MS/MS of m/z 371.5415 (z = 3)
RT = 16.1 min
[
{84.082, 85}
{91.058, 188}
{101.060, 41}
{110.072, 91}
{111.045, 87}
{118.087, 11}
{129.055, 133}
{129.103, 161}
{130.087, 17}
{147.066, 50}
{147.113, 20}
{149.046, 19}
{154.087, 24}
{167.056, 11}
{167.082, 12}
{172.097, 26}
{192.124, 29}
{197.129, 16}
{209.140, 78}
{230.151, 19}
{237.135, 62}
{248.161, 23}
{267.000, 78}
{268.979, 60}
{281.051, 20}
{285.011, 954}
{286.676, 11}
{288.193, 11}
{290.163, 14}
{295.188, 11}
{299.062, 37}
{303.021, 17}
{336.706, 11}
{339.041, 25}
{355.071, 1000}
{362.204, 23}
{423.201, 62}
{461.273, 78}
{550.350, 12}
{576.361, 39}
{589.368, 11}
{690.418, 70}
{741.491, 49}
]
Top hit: HVADTKVNTK
Certainty: almost certain
Modified residues: none; Precursor mass error: +3.7 ppm; Explained intensity: 22%; Bond coverage: 7 of 9; Source protein: Melanoma-associated antigen D2 (MAGED2, Q9UNF1); Residues whose order the peaks leave open: H1-V2, A3-D4
Fragment matches:
Imm-K-NH3	84.08
Imm-H	110.07
y1-H2O	129.10
y1-NH3	130.09
y1	147.11
a2	209.14
y2-H2O	230.15
b2	237.14
y2	248.16
y5-NH3^2	286.68
b3-H2O	290.16
y5^2	295.19
y6-H2O^2	336.71
y3	362.20
b4	423.20
y4	461.27
y5	589.37
y6	690.42

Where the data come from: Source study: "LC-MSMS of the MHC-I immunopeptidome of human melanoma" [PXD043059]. The sample analysed here came from Homo sapiens. Sample conditions: extract: MHC class I immunoprecipitated peptides. The samples were not digested with a protease. MS used: orbitrap.